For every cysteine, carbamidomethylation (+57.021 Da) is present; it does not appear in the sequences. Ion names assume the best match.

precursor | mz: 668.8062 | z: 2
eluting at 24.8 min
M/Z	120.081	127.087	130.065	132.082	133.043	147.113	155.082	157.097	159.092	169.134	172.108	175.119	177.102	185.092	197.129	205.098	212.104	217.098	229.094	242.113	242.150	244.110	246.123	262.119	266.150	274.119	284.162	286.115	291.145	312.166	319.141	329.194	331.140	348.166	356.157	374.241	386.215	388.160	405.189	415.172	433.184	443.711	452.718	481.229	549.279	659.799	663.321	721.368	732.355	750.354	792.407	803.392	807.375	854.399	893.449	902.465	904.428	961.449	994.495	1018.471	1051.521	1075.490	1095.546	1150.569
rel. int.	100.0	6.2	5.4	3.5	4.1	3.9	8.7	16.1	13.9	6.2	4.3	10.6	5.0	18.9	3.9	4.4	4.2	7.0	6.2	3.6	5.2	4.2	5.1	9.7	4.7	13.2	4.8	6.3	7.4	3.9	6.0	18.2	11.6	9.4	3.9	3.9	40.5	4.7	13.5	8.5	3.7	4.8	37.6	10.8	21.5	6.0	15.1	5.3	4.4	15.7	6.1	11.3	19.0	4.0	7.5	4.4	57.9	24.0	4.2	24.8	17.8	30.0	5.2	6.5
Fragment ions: {"F immonium": 120.081, "internal-GP-CO": 127.087, "internal-GP": 155.082, "y1": 175.119, "internal-GF-CO": 177.102, "internal-GF": 205.098, "internal-GGP": 212.104, "internal-PGS": 242.113, "b3-H2O": 244.110, "b3": 262.119, "a4": 291.145, "y3-NH3": 312.166, "b4": 319.141, "y3": 329.194, "internal-PGSN": 356.157, "y4": 386.215, "a6": 405.189, "b6-H2O": 415.172, "b6": 433.184, "y9-H2O²⁺": 443.711, "y9²⁺": 452.718, "y10²⁺": 481.229, "y5": 549.279, "parent-H2O²⁺": 659.799, "y6": 663.321, "y7": 750.354, "y8": 807.375, "y9": 904.428, "y10": 961.449, "y11": 1018.471, "y12": 1075.490}
Matches: {"GGFGGGPGSNYGPGR": "high"}
Modifications: none
Calculated mass: 1335.5956 Da
Mass error: +1.7 ppm
Bond coverage: 11 of 14
Observed mass: 1335.598 Da
Order not shown by the fragments: G1-F3, P13-G14

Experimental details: The peptides come from proteins digested with trypsin. These are HCD spectra.